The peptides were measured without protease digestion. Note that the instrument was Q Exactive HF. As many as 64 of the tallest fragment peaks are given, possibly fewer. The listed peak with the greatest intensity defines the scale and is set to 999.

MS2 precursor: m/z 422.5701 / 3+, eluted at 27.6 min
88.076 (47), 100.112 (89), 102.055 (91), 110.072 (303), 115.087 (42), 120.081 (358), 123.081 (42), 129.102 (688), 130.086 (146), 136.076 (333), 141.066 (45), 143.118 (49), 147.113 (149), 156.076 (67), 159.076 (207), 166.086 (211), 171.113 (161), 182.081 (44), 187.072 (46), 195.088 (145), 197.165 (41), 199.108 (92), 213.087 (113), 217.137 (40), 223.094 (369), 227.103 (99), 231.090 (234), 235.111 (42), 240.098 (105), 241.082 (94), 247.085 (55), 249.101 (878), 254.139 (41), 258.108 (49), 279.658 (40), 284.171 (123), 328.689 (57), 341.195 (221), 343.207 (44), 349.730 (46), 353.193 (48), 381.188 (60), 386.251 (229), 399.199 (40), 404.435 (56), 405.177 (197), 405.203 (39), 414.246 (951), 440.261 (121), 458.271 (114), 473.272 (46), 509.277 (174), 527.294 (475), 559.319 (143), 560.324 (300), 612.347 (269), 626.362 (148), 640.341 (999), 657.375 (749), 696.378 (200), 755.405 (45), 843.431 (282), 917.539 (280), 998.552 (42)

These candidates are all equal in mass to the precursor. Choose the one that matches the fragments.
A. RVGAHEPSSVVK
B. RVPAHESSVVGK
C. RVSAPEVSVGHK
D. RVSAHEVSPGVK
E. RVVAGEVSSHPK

Answer: C
Matched fragment ions of the b and y series: 1 for A, 2 for B, 10 for C, 3 for D and 2 for E.

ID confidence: firm
Assigned peaks: b6 at 640.34, b4 at 414.25, y1-H2O at 129.10, y5 at 527.29, b2-NH3^2 at 120.08, H immonium at 110.07, a6 at 612.35, a4 at 386.25, y3 at 341.20, y1 at 147.11, y6 at 626.36, y1-NH3 at 130.09, y2 at 284.17, y4 at 440.26, E immonium at 102.06, int(SVGH) at 381.19, y7 at 755.41, b3 at 343.21